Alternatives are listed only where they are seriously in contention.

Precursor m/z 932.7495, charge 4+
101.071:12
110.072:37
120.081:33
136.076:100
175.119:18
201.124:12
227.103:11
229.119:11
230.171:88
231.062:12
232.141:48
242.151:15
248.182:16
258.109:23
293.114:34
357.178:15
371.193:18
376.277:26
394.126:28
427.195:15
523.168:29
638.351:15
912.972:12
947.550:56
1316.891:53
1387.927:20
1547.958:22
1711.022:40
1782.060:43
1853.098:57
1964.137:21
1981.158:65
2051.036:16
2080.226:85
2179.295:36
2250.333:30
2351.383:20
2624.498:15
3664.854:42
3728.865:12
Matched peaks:
immonium Q	101.07
immonium Y	136.08
EV-CO internal	201.12
EV internal	229.12
cleaved tag	230.17
b2	231.06
LQ internal	242.15
QE internal	258.11
YE internal	293.11
QEV internal	357.18
ELQ internal	371.19
y1	376.28
b3	394.13
b4	523.17
y5	1316.89
y6	1387.93
y7	1547.96
y8	1711.02
y9	1782.06
y10	1853.10
y11-NH3	1964.14
y11	1981.16
y12	2080.23
y13	2179.30
y14	2250.33
y15	2351.38
Peptide call: DDYELQEVIGSGATAVVQAAYC(+57.02)APK(+229.16)K(+229.16)EK(+229.16)
How sure: 0.99
Lower-ranked matches: nothing close
PTMs: carbamidomethylation on C22, a TMT 6/10/11-plex tag on K25, a TMT 6/10/11-plex tag on K26 and a TMT 6/10/11-plex tag on K28
Theoretical neutral mass: 3726.9747 Da
Precursor mass error: -1.6 ppm
Backbone bonds with an ion: 15 of 27
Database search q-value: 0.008
Order not fixed by the main ion series: L5-A13, P24-E27

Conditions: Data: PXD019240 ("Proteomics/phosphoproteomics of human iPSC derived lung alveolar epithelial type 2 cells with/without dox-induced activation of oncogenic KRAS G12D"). Sample species: Homo sapiens. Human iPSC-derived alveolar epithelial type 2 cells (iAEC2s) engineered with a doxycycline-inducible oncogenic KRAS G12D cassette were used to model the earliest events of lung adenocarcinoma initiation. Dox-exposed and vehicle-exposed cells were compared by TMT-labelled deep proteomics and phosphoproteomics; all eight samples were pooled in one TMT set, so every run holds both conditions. Sample conditions: strain: iPSC line with NKX2-1 GFP and SFTPC tdTomato reporters; material: iPSC-derived alveolar epithelial type 2 cells; genotype: doxycycline-inducible KRAS G12D in AAVS1; extract: whole proteome; tmt mix: doxycycline vs vehicle. Cleaved with trypsin. Data were collected on Q Exactive HF-X. Processing: isotope clusters collapsed and converted to charge 1; other peaks left as measured.